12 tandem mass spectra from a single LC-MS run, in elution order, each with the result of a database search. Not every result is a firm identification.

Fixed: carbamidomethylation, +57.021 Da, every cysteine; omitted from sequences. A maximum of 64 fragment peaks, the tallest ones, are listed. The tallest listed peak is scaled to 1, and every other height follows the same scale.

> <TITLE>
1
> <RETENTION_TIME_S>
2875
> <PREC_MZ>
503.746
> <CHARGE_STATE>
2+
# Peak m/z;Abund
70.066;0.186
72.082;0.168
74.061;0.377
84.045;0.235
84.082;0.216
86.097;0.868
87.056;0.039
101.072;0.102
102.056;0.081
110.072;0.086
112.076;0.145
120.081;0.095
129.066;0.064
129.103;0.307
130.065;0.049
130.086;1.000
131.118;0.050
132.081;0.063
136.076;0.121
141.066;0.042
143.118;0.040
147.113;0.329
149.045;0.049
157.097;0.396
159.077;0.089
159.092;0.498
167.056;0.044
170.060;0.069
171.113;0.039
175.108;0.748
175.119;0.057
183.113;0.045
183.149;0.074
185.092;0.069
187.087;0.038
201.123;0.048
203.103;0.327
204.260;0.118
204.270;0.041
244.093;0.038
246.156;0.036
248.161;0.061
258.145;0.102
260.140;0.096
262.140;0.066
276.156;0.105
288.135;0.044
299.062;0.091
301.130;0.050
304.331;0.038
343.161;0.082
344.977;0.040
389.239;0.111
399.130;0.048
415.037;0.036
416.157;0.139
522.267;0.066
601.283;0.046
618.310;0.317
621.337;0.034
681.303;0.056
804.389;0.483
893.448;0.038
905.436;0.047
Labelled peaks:
y1	147.113
y2	276.156
y3	389.239
y5	618.310
y6	804.389
y7	905.436
b2	203.103
y1-H2O	129.103
y1-NH3	130.086
y2-H2O	258.145
y5-NH3	601.283
b2-H2O	185.092
a1	74.061
a2	175.108
TW-CO internal	260.140
TW internal	288.135
WN internal	301.130
NDL internal	343.161
WND internal	416.157
imm(E-H2O)	84.045
imm(K-NH3)	84.082
imm(L/I)	86.097
imm(N)	87.056
imm(E)	102.056
imm(W)	159.092
Sequence: TTWNDLEK
Posterior probability: 99%
Calculated mass: 1005.4767 Da

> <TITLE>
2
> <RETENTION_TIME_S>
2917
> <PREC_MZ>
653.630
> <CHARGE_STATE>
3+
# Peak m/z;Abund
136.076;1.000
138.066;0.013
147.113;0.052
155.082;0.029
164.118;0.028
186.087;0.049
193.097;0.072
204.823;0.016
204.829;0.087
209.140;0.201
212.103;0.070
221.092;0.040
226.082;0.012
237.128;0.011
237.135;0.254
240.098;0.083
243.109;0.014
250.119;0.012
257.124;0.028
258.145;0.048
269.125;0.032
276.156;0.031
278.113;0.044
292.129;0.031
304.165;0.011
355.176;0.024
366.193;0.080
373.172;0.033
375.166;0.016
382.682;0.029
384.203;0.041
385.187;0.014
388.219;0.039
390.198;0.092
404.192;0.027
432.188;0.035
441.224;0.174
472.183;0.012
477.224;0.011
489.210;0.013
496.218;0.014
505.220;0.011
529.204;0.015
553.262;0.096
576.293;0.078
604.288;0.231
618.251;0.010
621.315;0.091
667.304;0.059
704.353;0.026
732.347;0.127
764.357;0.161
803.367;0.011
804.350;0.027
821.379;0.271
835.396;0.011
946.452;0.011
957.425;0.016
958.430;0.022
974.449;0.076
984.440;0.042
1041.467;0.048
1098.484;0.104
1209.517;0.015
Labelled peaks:
y1	147.113
y2	276.156
y3	390.198
y4	553.262
y5	667.304
y6	764.357
y6²⁺	382.682
y7	821.379
y8	984.440
y9	1041.467
y10	1098.484
b2	237.135
b3	384.203
b4	441.224
b5	604.288
b6	732.347
b9	974.449
y2-H2O	258.145
y3-NH3	373.172
y7-H2O	803.367
y7-NH3	804.350
y11-NH3	1209.517
b3-H2O	366.193
b9-NH3	957.425
a2	209.140
a5	576.293
a6	704.353
a9	946.452
GP internal	155.082
QG internal	186.087
GY-CO internal	193.097
PN internal	212.103
GY internal	221.092
QGG internal	243.109
NY-CO internal	250.119
QQ internal	257.124
GPN internal	269.125
NY internal	278.113
YQ internal	292.129
VFG internal	304.165
PNY internal	375.166
YGPN internal	432.188
PNYN internal	489.210
FGYQ internal	496.218
PNYNE internal	618.251
imm(Y)	136.076
b9-NH3 M+1	958.430
Sequence: HVFGYQQGGYGPNYNEK at M+1
Posterior probability: 85%
Other contenders: HVFGYQQ[+0.9840]GGYGPNYNEK 5%
Calculated mass: 1956.8755 Da

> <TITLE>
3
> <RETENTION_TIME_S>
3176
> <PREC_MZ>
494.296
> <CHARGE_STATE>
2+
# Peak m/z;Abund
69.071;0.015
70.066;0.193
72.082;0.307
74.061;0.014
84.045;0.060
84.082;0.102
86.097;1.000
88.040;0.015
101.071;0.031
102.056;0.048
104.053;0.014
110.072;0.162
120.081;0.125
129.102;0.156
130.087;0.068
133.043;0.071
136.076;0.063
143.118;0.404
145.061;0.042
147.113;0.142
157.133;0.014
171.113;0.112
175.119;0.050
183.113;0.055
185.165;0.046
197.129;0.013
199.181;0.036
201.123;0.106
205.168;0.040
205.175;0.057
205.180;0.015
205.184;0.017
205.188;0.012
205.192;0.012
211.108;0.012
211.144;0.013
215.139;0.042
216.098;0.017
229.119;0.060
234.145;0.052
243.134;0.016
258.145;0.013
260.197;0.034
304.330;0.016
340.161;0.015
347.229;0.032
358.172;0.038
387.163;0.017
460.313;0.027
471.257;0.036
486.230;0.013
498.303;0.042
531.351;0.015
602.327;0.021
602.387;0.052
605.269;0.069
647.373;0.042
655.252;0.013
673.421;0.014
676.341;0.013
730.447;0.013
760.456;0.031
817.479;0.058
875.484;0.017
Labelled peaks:
y1	147.113
y2	234.145
y3	347.229
y4	460.313
y5	531.351
y6	602.387
y7	673.421
y8	730.447
y9	817.479
b2	171.113
b3	258.145
y1-H2O	129.102
y1-NH3	130.087
a2	143.118
SG internal	145.061
LS-H2O internal	183.113
LS internal	201.123
SGA internal	216.098
imm(K-NH3)	84.082
imm(L/I)	86.097
Sequence: GLSGAAAIISK
Posterior probability: 99%
Calculated mass: 986.5760 Da

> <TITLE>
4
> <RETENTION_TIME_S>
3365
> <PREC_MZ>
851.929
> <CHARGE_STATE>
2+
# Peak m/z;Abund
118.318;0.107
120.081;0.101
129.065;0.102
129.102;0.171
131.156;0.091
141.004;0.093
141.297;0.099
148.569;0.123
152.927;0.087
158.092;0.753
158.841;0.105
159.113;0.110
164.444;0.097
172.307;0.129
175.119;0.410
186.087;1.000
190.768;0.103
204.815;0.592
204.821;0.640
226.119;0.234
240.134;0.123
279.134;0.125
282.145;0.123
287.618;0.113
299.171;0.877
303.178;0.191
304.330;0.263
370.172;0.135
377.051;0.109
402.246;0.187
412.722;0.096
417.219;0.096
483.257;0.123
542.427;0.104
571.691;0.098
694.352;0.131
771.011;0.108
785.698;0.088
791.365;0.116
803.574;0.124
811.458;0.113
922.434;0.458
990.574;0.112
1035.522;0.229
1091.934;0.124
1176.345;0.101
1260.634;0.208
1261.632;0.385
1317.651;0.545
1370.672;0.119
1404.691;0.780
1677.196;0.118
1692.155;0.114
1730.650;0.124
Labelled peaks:
y1	175.119
y2	303.178
y3	402.246
y5	694.352
y7	922.434
y8	1035.522
y10	1260.634
y11	1317.651
y12	1404.691
b2	186.087
b3	299.171
y6-NH3	791.365
b3-NH3	282.145
a2	158.092
PQ internal	226.119
SGPQ internal	370.172
Sequence: NALSGPQLNNYEVQR
Posterior probability: 99%
Calculated mass: 1701.8434 Da

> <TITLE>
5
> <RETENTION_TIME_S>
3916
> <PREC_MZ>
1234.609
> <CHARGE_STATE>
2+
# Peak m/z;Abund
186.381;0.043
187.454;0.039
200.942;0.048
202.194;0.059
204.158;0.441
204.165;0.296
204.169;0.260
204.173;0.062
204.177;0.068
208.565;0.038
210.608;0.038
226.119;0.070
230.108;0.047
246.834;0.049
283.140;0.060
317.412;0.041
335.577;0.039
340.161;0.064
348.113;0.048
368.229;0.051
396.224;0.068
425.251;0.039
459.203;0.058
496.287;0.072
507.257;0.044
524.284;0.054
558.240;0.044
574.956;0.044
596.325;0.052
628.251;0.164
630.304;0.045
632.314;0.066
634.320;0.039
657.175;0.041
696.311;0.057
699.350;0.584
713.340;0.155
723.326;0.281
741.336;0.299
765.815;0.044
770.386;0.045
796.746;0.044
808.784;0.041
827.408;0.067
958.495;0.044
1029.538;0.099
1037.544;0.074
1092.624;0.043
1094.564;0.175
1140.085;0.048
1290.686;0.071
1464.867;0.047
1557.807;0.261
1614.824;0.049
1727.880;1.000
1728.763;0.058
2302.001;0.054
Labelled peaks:
y7	699.350
y8	770.386
y9	827.408
y11	1037.544
y12	1094.564
y14	1290.686
y17	1557.807
y18	1614.824
y19	1727.880
b7	628.251
b8	741.336
b8-H2O	723.326
a8	713.340
PQ internal	226.119
GPQ internal	283.140
GPQG internal	340.161
PQGI internal	396.224
Sequence: GCAGPQGIP[+15.9949]GPP[+15.9949]GPVGPLGAPGPM[+15.9949]GPK
Posterior probability: 20%
Other contenders: GCAGPQGIP[+15.9949]GPP[+15.9949]GPVGPLGAP[+15.9949]GPMGPK 15%; something else 65%

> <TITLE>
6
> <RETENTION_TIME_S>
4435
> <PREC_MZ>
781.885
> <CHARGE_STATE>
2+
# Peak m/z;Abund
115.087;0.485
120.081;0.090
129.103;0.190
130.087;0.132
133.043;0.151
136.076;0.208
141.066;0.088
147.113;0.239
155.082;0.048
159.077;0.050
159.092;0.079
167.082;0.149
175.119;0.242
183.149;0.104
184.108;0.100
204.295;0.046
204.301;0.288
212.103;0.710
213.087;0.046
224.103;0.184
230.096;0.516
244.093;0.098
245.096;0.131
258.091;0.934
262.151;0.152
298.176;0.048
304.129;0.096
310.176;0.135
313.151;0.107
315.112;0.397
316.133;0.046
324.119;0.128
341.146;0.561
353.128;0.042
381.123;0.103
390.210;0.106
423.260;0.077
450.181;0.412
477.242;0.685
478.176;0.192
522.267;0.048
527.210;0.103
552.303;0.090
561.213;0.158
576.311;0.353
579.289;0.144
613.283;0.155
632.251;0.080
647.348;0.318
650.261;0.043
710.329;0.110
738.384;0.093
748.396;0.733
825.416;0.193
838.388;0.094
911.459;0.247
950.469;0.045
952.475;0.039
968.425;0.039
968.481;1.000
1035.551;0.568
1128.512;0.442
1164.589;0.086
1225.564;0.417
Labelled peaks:
y1	147.113
y2	310.176
y3	423.260
y4	552.303
y5	738.384
y6	825.416
y8	1035.551
y9	1164.589
b5	527.210
y1-H2O	129.103
y1-NH3	130.087
a2	159.077
imm(Y)	136.076
imm(W)	159.092
Sequence: ADPNEPISWELYK at M+1
Posterior probability: 90%
Calculated mass: 1560.7460 Da

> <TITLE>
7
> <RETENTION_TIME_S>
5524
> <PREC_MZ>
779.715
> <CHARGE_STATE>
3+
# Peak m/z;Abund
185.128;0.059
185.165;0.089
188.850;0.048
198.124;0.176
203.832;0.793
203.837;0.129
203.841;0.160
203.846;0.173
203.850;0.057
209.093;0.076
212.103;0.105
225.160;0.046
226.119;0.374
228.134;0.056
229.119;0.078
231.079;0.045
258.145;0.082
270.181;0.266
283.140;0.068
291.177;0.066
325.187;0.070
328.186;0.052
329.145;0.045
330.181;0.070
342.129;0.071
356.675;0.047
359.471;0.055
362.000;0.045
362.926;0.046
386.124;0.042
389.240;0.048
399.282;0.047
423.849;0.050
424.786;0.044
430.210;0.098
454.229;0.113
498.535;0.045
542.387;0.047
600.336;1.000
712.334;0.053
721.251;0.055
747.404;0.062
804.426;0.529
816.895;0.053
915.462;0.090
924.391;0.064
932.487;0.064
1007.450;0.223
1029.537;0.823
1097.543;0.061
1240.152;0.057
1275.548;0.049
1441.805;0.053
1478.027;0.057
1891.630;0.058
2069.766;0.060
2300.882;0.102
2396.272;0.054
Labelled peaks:
y3	389.240
y5	600.336
y6	747.404
y7	804.426
y8	932.487
y9	1029.537
b3	270.181
b9	1007.450
y2-H2O	258.145
y8-NH3	915.462
b7-NH3	712.334
PQ-CO internal	198.124
PN internal	212.103
PQ internal	226.119
NL internal	228.134
PQG internal	283.140
PNL internal	325.187
LVN[+0.9840] internal	328.186
VN[+0.9840]N internal	329.145
PQGF internal	430.210
PNLE internal	454.229
Sequence: GVLVN[+0.9840]NMDYVAMPQGFPNLEK
Posterior probability: 65%
Other contenders: GVLVNN[+0.9840]MDYVAMPQGFPNLEK 25%

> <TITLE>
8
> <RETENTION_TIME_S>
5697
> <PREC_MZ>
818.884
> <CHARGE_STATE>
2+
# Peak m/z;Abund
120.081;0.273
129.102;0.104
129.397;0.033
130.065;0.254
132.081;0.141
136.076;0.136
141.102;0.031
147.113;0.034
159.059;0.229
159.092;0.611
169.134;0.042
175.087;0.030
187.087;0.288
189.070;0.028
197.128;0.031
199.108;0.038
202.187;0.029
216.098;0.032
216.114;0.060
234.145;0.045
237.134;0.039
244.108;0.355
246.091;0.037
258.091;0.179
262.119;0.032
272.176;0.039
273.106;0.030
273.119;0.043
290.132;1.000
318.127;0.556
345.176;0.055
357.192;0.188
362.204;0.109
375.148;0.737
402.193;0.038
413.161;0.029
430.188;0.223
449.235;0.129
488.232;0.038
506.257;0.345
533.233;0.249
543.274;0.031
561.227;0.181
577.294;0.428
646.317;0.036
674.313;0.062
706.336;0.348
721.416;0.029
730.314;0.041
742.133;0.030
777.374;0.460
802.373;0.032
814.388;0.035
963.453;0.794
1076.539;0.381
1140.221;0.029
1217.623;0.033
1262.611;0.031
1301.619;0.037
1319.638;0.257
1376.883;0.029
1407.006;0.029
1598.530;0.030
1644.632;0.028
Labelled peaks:
y1	147.113
y2	234.145
y3	362.204
y4	449.235
y5	506.257
y6	577.294
y8	777.374
y9	963.453
y10	1076.539
y11	1262.611
y12	1319.638
b2	318.127
b3	375.148
b4	561.227
b5	674.313
y1-H2O	129.102
y3-NH3	345.176
y12-H2O	1301.619
a2	290.132
a4	533.233
a5	646.317
SQ internal	216.098
WG-CO internal	216.114
WG internal	244.108
GSQ internal	273.119
GWI internal	357.192
WGW internal	430.188
WGWI internal	543.274
imm(W)	159.092
Sequence: MWGWIWGE[+14.0157]AGSQSK
Posterior probability: 60%
Other contenders: something else 40%

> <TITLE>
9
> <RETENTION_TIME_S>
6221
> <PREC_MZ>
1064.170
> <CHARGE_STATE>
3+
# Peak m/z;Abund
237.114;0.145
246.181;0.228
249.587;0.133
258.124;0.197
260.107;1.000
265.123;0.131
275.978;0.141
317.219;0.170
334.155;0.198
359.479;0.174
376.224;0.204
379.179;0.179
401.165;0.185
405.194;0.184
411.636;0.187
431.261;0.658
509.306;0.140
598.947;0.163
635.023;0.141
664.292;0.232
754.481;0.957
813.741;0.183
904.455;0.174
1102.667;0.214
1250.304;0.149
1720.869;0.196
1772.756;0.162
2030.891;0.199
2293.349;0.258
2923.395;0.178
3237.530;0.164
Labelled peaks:
y2	246.181
y3	317.219
y4	431.261
y7	754.481
y10	1102.667
y16	1720.869
y17²⁺	904.455
b3	260.107
b6	664.292
WA internal	258.124
FW internal	334.155
FWA internal	405.194
PLINA internal	509.306
Sequence: GAMFWALDLDDFSGSQCGEGKYPLINAVK at M+1
Posterior probability: 90%
Calculated mass: 3188.4947 Da

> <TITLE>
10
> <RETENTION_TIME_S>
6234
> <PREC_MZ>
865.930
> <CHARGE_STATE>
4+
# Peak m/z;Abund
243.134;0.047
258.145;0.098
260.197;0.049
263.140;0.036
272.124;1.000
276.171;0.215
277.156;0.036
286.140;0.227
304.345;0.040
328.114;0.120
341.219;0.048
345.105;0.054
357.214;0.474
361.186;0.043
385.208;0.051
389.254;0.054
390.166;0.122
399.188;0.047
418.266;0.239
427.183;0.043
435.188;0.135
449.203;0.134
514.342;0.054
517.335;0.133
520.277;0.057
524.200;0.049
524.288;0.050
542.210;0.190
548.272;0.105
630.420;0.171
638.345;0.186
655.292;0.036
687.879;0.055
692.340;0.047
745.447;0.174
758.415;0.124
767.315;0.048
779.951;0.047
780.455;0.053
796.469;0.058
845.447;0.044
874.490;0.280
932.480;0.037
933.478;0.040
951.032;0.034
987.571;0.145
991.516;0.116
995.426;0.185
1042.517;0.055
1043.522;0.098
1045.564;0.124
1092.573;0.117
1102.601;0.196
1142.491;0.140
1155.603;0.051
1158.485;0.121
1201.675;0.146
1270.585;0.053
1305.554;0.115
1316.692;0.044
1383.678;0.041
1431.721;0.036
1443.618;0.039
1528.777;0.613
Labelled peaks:
y2	260.197
y4	418.266
y5	517.335
y6	630.420
y7	745.447
y8	874.490
y9	987.571
y10	1102.601
y11	1201.675
y12	1316.692
y13	1431.721
y14	1528.777
b3	272.124
b4	385.208
b5	548.272
a4	357.214
a5	520.277
IE internal	243.134
VGT internal	258.145
FK internal	276.171
IY internal	277.156
GDI internal	286.140
PDD internal	328.114
FKI internal	389.254
PDDV internal	427.183
GDIY internal	449.203
PDDVD internal	542.210
PDDVDI internal	655.292
Sequence: VGDIYPVGHTCDLDFKIPDDVDIEDLVGTLK at M+2
Posterior probability: 99%
Calculated mass: 3457.6963 Da

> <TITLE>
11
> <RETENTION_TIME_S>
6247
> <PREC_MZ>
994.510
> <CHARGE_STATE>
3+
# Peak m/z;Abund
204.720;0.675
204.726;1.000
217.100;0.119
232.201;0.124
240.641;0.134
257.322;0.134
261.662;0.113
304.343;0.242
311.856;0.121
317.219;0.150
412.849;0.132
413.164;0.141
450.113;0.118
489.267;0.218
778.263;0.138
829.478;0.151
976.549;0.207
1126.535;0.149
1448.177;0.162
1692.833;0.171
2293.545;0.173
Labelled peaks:
y3	317.219
y5	489.267
y8	829.478
y9	976.549
b11	1126.535
Sequence: SVTLHDTGSVELSDLSSQFFLQVGDIGK at M+2
Posterior probability: 60%
Other contenders: something else 40%

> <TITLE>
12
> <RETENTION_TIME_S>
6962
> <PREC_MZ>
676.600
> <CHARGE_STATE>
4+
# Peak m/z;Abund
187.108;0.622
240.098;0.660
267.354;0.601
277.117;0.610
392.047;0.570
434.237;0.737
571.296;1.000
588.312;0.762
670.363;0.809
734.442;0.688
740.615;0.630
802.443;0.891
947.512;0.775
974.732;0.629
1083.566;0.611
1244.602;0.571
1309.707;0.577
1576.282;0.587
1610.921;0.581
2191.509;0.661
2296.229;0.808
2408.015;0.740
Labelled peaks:
y4	434.237
y5	571.296
y6	670.363
y9	1083.566
b2	187.108
Sequence: VSFEQAATAMIQGITAHYLVHTTGR at M+1
Posterior probability: 60%
Other contenders: something else 40%

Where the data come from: Protease: trypsin. Which instrument? Q Exactive.